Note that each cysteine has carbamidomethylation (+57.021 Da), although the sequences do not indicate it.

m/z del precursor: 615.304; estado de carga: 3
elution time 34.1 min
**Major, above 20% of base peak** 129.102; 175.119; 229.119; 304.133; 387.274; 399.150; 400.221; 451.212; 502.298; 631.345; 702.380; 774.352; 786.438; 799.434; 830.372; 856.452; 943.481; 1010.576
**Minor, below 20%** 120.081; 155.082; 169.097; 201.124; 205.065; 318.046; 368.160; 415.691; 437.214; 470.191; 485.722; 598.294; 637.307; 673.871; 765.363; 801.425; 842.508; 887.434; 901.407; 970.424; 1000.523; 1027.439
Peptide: M[Oxidation]GVKPGEDASGPAEDLVR (confident, 99%)
Calculated monoisotopic mass: 1842.8782 Da
Share of listed intensity explained: 76%
Neutral mass: 1842.890 Da
Order not shown by the fragments: M1-G2, K4-D8, L16-V17
Assignments:
155.082	internal PG
169.097	internal PA
175.119	y1
201.124	internal DL-CO
205.065	b2
229.119	internal DL
304.133	b3
387.274	y3
399.150	internal PGED
400.221	y7^2
415.691	b8^2
451.212	b9^2
470.191	internal PGEDA
485.722	b10-H2O^2
502.298	y4
631.345	y5
702.380	y6
799.434	y7
830.372	b8
856.452	y8
901.407	b9
943.481	y9
970.424	b10-H2O
1027.439	b11-H2O

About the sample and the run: The origin of the sample is Homo sapiens. The data were collected using HCD fragmentation.